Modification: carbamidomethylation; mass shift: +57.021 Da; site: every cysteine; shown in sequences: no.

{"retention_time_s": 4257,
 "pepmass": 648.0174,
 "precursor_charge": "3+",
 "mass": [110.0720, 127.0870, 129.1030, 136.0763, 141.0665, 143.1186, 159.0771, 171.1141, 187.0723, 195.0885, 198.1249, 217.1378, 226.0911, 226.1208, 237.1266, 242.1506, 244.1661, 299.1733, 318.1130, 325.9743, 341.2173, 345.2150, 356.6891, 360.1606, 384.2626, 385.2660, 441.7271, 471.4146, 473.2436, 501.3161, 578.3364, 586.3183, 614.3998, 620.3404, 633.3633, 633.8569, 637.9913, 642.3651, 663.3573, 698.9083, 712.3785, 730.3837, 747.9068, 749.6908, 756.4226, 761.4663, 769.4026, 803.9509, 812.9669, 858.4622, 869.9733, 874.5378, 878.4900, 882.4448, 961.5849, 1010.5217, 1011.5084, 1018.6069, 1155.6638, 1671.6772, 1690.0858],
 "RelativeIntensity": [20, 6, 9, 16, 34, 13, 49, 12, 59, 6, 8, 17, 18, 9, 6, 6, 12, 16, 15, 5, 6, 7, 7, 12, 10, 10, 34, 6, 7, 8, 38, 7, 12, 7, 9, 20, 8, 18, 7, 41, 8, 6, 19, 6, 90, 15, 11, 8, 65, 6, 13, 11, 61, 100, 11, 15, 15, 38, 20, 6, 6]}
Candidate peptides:
1. GEMLDLQHGSLFLRTPK (99%)
Error: +8.3 ppm
Intensity explained: 60%
Bonds covered: 13 of 16
Precursor neutral mass: 1941.030 Da
Peak identities: 110.0720 is imm H, 129.1030 is y1-H2O, 159.0771 is a2, 187.0723 is b2, 195.0885 is internal HG, 242.1506 is internal LQ, 244.1661 is y2, 318.1130 is b3, 345.2150 is y3, 360.1606 is internal MLD, 473.2436 is internal MLDL, 501.3161 is y4, 578.3364 is y10²⁺, 614.3998 is y5, 633.3633 is y11-H2O²⁺, 633.8569 is y11-NH3²⁺, 642.3651 is y11²⁺, 698.9083 is y12²⁺, 747.9068 is y13-NH3²⁺, 756.4226 is y13²⁺, 761.4663 is y6, 803.9509 is y14-H2O²⁺, 812.9669 is y14²⁺, 869.9733 is y15-NH3²⁺, 878.4900 is y15²⁺, 961.5849 is y8, 1018.6069 is y9, 1155.6638 is y10

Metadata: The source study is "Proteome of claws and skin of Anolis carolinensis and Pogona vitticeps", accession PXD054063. The study's record names Anolis carolinensis and Pogona vitticeps. Tissue lysed in urea/thiourea/CHAPSO/DTT at 70 °C, homogenized, reduced, alkylated, SP3 bead cleanup, trypsin/LysC digestion, SPE; nano-LC Ultimate 3000 with Orbitrap Exploris 480 and FAIMS. The sample: material: back skin. Protease: trypsin. How were the spectra acquired? On Orbitrap Exploris 480, using HCD.